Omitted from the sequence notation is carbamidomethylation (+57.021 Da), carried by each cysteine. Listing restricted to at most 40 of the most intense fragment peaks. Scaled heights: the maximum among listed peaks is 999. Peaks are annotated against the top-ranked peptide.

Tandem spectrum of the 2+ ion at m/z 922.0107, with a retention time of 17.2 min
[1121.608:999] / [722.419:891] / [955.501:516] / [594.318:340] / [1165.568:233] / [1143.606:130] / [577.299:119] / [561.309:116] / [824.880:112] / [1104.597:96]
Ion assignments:
y6	722.419
b9	1121.608
b9²⁺	561.309
b9-NH3	1104.597
Proposed peptide: RDLEHLMLLIGELYK
Confidence: 0.60
Not ruled out: none

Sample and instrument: Sample source (organism): Homo sapiens. Experimental condition: material: skin, inner arm (sun-protected); extract: cellular fraction (NaCl/CHAPS). Protease: trypsin. Mass spectrometer used: LTQ Orbitrap Velos.